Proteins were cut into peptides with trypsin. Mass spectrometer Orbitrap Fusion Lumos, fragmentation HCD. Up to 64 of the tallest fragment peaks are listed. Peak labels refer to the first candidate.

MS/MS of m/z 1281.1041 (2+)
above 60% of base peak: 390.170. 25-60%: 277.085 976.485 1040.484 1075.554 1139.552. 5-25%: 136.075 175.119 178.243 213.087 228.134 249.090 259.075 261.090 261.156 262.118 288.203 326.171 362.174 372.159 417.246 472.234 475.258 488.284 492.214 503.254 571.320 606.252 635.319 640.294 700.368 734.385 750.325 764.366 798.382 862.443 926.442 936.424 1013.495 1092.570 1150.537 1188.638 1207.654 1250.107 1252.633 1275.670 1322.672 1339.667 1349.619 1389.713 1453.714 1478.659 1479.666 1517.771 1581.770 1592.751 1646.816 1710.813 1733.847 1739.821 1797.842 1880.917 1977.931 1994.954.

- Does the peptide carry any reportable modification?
  Yes: oxidation on M1 and oxidation on M17.

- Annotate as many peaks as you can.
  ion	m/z
y1	175.12
y2	288.20
y3	417.25
y4	488.28
y5	635.32
y6	798.38
y7	926.44
y8	1040.48
y9	1139.55
y10	1252.63
y11	1339.67
y12	1453.71
y13	1581.77
y14	1710.81
y15	1797.84
b2	277.09
b3	390.17
b4	503.25
b6	764.37
y5-CH4SO	571.32
y6-CH4SO	734.39
y7-CH4SO	862.44
y8-CH4SO	976.49
y9-CH4SO	1075.55
y10-CH4SO	1188.64
y11-CH4SO	1275.67
y12-CH4SO	1389.71
y13-CH4SO	1517.77
y14-CH4SO	1646.82
y15-CH4SO	1733.85
y16-CH4SO	1880.92
y17-CH4SO	1994.95
b2-CH4SO	213.09
b2-H2O	259.08
b3-CH4SO	326.17
b3-H2O	372.16
b6-CH4SO	700.37
a2	249.09
a3	362.17
a4	475.26
int IN	228.13
int NF	262.12
immonium Y	136.08

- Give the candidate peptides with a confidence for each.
  M(+15.99)EIINFSEQNSIVNQYM(+15.99)AEIR, 0.99

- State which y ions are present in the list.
  y1, y2, y3, y4, y5, y6, y7, y8, y9, y10, y11, y12, y13, y14 and y15.

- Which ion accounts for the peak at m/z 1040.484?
  At m/z 1040.484 the ion is y8, which denotes the last 8 residues (NQYMAEIR), charge 1+.

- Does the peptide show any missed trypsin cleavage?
  No missed sites.